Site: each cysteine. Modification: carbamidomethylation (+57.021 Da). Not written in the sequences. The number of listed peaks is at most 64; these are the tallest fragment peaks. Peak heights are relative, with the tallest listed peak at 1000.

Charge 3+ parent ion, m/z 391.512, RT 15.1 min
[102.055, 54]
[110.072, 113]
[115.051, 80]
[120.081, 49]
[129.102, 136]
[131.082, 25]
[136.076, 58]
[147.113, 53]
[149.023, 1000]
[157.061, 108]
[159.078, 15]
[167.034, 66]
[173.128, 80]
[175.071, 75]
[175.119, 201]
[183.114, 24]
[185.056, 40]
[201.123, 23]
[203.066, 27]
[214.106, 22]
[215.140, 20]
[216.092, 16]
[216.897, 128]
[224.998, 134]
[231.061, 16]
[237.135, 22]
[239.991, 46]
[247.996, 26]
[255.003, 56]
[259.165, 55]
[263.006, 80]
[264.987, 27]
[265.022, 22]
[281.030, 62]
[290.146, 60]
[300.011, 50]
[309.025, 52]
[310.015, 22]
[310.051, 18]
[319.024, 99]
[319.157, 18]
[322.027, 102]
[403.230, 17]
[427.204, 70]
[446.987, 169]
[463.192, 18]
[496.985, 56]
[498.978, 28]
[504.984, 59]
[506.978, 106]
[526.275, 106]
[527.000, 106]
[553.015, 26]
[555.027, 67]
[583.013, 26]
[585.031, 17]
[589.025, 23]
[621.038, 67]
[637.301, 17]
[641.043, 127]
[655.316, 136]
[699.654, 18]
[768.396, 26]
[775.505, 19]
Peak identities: 175.119 y1 +R, 290.146 y2 +D, 427.204 y3 +H, 214.106 y3^2+, 526.275 y4 +V, 655.316 y5 +E, 768.396 y6 +I, 203.066 b2 +SD, 637.301 y5-H2O, 319.157 y5-H2O^2+, 185.056 b2-H2O, 175.071 a2, 102.055 imm. E, 110.072 imm. H
Sequence: SDDSIEVHDR
Conf.: almost certain, 99%
Not ruled out: -
Elemental formula: C46H73N15O21
Intensity explained: 21%
Cleavages seen: 7 of 9
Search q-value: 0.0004
Order taken from the database: S1-D2, D3-S4

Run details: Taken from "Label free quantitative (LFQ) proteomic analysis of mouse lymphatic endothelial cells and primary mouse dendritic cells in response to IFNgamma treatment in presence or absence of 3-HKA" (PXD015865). The material is from Mus musculus. Digestion: trypsin. Instrument = Q Exactive.